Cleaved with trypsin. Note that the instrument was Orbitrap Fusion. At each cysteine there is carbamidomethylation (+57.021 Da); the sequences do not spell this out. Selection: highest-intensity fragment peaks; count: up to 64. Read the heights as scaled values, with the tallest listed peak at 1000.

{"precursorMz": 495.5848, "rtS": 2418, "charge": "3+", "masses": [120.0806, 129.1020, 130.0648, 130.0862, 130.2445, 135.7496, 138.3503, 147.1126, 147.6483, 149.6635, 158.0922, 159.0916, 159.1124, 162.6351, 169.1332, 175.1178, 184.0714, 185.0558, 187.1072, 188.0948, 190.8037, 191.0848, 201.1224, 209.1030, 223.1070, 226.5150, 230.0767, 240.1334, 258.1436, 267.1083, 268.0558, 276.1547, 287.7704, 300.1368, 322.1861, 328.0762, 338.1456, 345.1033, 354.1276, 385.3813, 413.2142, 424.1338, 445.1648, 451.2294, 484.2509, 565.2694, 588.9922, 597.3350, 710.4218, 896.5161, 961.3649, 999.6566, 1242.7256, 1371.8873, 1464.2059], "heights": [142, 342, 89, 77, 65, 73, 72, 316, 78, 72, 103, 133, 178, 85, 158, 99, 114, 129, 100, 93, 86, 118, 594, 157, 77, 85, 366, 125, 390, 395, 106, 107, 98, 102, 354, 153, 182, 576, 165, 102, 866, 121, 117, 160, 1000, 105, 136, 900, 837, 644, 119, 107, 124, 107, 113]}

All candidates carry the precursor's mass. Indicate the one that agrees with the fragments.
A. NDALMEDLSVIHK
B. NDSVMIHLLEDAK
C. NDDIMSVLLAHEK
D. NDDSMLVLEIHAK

C fits best. Compare the matched b and y ions: 2 for A, 2 for B, 9 for C and 5 for D.

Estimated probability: 0.99
Explained peaks: {"129.1020": "y1-H2O", "130.0862": "y1-NH3", "147.1126": "y1", "159.1124": "int(SV-CO)", "187.1072": "int(SV)", "209.1030": "int(AH)", "230.0767": "b2", "258.1436": "y2-H2O", "267.1083": "int(HE)", "276.1547": "y2", "322.1861": "int(LAH)", "328.0762": "b3-NH3", "338.1456": "int(AHE)", "345.1033": "b3", "413.2142": "y3", "451.2294": "int(LAHE)", "484.2509": "y4", "597.3350": "y5", "710.4218": "y6", "896.5161": "y8"}